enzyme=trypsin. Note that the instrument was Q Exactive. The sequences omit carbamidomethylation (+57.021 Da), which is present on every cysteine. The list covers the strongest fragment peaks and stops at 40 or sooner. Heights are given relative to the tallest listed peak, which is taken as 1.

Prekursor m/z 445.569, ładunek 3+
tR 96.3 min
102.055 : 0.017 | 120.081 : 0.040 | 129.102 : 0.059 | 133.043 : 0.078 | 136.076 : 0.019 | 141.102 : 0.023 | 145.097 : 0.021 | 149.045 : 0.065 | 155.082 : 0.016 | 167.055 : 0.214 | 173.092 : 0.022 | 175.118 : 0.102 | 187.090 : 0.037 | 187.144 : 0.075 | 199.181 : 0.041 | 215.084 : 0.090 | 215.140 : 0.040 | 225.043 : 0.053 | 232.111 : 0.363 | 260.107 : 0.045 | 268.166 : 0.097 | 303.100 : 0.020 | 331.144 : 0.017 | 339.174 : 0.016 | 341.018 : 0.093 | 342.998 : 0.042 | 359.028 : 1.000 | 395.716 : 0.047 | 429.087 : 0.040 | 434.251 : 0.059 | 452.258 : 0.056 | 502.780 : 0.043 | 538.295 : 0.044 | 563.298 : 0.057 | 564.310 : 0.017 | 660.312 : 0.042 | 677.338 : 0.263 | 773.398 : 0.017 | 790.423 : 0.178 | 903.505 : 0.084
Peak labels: y1 at 175.12 | y3 at 434.25 | y4 at 563.30 | y5 at 677.34 | y5++ at 339.17 | y6 at 790.42 | y6++ at 395.72 | y7 at 903.51 | y7++ at 452.26 | y8++ at 502.78 | y9++ at 538.30 | b2 at 260.11 | b3 at 331.14 | y5-NH3 at 660.31 | y6-NH3 at 773.40 | a1 at 133.04 | a2 at 232.11 | internal AT-CO at 145.10 | internal AT-H2O at 155.08 | internal AT at 173.09 | internal TL-CO at 187.14 | internal TL at 215.14 | immonium E at 102.06
Ranking:
  CVATLLNEMKR [confident]
Modified residues: only the fixed ones | Calculated monoisotopic mass: 1333.6846 Da | Share of listed intensity explained: 47% | Backbone bonds with an ion: 8 of 10 | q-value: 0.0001 | Residues whose order the peaks leave open: C1-V2, M9-K10